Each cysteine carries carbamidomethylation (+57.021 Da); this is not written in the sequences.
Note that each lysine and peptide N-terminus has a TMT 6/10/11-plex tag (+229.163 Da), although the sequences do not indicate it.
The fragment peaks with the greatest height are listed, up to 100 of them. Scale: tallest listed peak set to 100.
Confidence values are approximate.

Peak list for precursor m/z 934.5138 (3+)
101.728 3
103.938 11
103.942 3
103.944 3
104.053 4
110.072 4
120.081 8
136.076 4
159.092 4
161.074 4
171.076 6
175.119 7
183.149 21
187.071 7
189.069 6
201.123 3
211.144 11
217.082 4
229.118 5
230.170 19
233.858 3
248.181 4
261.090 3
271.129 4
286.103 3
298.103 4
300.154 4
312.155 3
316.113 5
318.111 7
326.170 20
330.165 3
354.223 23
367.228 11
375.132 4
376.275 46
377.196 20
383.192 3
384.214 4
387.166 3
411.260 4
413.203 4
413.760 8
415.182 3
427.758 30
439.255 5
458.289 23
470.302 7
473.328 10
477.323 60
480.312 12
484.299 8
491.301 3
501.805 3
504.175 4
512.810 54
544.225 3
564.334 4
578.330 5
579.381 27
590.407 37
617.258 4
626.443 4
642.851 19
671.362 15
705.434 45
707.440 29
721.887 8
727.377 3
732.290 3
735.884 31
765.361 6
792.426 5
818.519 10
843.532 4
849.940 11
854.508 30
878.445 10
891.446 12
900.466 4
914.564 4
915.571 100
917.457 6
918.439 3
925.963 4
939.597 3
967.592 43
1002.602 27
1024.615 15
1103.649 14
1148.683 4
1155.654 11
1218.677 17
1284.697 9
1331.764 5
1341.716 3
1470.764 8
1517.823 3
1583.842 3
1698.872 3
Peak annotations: 376.28 (y1) | 477.32 (y2) | 590.41 (y3) | 705.43 (y4) | 818.52 (y5) | 915.57 (y6) | 458.29 (y6(2+)) | 1002.60 (y7) | 501.81 (y7(2+)) | 1103.65 (y8) | 1218.68 (y9) | 1331.76 (y10) | 1517.82 (y12) | 367.23 (b1) | 480.31 (b2) | 579.38 (b3) | 707.44 (b4) | 354.22 (b4(2+)) | 854.51 (b5) | 427.76 (b5(2+)) | 967.59 (b6) | 484.30 (b6(2+)) | 1024.62 (b7) | 512.81 (b7(2+)) | 1155.65 (b8) | 578.33 (b8(2+)) | 1284.70 (b9) | 642.85 (b9(2+)) | 1341.72 (b10) | 671.36 (b10(2+)) | 1470.76 (b11) | 735.88 (b11(2+)) | 1583.84 (b12) | 792.43 (b12(2+)) | 1698.87 (b13) | 849.94 (b13(2+)) | 900.47 (b14(2+)) | 727.38 (b11-NH3(2+)) | 939.60 (a6) | 161.07 (internal GM-CO) | 183.15 (internal PI-CO) | 187.07 (internal EG) | 189.07 (internal GM) | 201.12 (internal LD-CO) | 211.14 (internal PI) | 217.08 (internal DT) | 229.12 (internal LD) | 261.09 (internal ME) | 298.10 (internal EGE-H2O) | 300.15 (internal GEL) | 312.16 (internal LDT-H2O) | 316.11 (internal EGE) | 318.11 (internal GME) | 326.17 (internal PID) | 330.17 (internal LDT) | 375.13 (internal GMEG) | 413.20 (internal SPID) | 415.18 (internal GELD) | 439.26 (internal PIDI) | 104.05 (Imm-M) | 110.07 (Imm-H) | 120.08 (Imm-F) | 230.17 (tag ion)
Call: HLVQFIGMEGELDTSPIDITK
Posterior probability: 0.99
Formula: C120[13C]8H207N27[15N]2O38S | Share of listed intensity explained: 83% | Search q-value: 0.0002 | Organism: Oceanidesulfovibrio marinus | Order taken from the database: none

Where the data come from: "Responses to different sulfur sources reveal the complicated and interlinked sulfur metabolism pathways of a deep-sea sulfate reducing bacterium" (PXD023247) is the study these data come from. The specimen is from Oceanidesulfovibrio marinus. Sample conditions: run type: fraction series; strain: CS1; material: cells. The digest was prepared with trypsin. How were the spectra acquired? On Q Exactive Plus, using HCD.